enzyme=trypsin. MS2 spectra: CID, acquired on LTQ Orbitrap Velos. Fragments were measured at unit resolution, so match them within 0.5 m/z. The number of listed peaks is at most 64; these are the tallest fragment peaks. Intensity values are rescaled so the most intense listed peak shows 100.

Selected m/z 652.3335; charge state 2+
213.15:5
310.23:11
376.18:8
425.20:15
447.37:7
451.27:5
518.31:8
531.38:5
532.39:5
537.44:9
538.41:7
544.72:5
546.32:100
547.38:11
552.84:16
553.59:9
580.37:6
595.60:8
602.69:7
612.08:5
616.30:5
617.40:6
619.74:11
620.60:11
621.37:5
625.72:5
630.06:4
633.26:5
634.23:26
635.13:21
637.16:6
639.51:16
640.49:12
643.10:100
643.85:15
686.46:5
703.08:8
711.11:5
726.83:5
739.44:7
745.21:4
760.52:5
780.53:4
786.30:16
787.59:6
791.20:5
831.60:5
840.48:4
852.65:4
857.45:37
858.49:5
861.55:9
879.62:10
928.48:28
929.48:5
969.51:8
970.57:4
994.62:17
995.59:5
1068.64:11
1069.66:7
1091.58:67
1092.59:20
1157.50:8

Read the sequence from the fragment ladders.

The precursor at m/z 652.3335 with charge 2+ has a neutral mass of 1302.652 Da.

y-ion series, C-terminus onward, starting at 19.018 (water plus a proton):
y2 310.23: +291.21 = maybe K/Q + Y; order not shown
y3 425.20: +114.97 = D
y5 639.51: +214.31 = maybe D + V, or L/I + T; order not shown
y6 786.30: +146.79 = a mass that would fit F, or M(+15.99)
y7 857.45: +71.15 = A
y8 928.48: +71.03 = A
y9 1091.58: +163.10 = Y
From the final y ion to the whole peptide (MH+): 212.08 = maybe D + P, or L/I + V; order not shown

b series, N-terminal end first, starting from the mass of a proton (1.007):
b2 213.15: +212.14 = maybe D + P, or L/I + V; order not shown
b3 376.18: +163.03 = Y
b4 447.37: +71.19 = A
b5 518.31: +70.94 = A
b 879.62: +361.31 = a stretch that the mass alone does not identify
b 994.62: +115.00 = D
b 1157.50: +162.88 = Y
Whole peptide (MH+, less water) minus the last b ion: 128.15 = K/Q

From these steps alone: <212.14>YAA<146.79><214.31>DY(K/Q).

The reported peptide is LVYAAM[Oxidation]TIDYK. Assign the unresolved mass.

Gap 212.14 -> LV (212.152)
Gap 146.79 -> M[Oxidation] (147.035)
Gap 214.31 -> TI (214.132)
The peptide's calculated mass is 1302.653 Da.

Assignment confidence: 99%
Peak labels: y(2) +YK 310.23, y(3) +D 425.20, y(5) +TI 639.51, y(6) +M[Oxidation] 786.30, y(7) +A 857.45, y(8) +A 928.48, y(9) +Y 1091.58, y(9) 2+ 546.32, b(2) +LV 213.15, b(3) +Y 376.18, b(4) +A 447.37, b(5) +A 518.31, b(8) +M[Oxidation]TI 879.62, b(9) +D 994.62, b(10) +Y 1157.50, y(7)-NH3 840.48, y(9)-H2O 2+ 537.44, b(8)-H2O 861.55, precursor-H2O 2+ 643.10, y(7) isotope 858.49, y(8) isotope 929.48, b(9) isotope 995.59, y(9) isotope 1092.59